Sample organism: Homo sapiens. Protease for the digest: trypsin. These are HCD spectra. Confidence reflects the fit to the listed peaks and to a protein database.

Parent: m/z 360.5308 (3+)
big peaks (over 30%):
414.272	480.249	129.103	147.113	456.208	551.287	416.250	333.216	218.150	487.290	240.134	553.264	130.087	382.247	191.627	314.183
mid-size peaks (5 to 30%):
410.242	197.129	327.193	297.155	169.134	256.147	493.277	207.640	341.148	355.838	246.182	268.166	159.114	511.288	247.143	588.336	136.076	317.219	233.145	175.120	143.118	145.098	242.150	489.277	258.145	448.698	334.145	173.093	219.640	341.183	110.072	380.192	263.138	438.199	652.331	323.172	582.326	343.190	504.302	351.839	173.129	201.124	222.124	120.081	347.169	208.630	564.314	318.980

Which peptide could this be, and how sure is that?
EKGITAM(+15.99)SVK (prob. 99%)

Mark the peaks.
| m/z | ion |
|---|---|
| 480.249 | y4 |
| 129.103 | y1-H2O |
| 147.113 | y1 |
| 551.287 | y5 |
| 416.250 | y4-CH4SO |
| 333.216 | y3 |
| 487.290 | y5-CH4SO |
| 240.134 | b2-H2O |
| 130.087 | y1-NH3 |
| 410.242 | b4-H2O |
| 297.155 | b3-H2O |
| 256.147 | b5-H2O 2+ |
| 246.182 | y2 |
| 511.288 | b5-H2O |
| 588.336 | y6-CH4SO |
| 258.145 | b2 |
| 334.145 | int. M(+15.99)SV |
| 652.331 | y6 |
| 582.326 | b6-H2O |